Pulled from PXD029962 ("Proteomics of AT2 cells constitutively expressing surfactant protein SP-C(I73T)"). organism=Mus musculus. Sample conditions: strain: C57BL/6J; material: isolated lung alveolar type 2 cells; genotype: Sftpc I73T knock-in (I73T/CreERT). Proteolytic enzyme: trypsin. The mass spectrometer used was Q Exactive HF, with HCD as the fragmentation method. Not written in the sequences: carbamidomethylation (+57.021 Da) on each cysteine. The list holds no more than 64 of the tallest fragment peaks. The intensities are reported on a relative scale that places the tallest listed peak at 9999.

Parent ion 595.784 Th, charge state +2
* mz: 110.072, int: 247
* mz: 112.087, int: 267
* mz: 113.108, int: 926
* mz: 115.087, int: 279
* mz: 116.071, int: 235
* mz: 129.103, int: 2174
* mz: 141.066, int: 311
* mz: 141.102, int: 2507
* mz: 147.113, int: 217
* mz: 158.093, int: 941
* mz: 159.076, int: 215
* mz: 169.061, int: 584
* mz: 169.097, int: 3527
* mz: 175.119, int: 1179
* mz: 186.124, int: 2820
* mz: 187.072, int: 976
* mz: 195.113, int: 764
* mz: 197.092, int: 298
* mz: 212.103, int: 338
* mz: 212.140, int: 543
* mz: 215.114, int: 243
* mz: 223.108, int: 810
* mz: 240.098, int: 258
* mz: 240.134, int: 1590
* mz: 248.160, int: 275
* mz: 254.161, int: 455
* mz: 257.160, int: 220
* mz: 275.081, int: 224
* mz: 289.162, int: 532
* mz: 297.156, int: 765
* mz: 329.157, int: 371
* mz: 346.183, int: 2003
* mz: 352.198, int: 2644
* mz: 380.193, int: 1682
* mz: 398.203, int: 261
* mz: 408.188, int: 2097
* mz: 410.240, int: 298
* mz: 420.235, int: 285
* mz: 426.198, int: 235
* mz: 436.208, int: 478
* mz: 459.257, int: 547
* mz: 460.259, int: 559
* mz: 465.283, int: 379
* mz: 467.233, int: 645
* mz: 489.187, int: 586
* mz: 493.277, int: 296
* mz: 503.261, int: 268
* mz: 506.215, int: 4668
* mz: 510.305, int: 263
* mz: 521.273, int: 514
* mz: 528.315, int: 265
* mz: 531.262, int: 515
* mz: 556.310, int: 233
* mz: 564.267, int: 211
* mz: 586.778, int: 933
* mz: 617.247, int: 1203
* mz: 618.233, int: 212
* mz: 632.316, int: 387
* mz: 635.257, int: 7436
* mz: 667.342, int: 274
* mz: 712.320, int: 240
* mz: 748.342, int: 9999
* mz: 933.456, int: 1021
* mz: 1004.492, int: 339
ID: not identified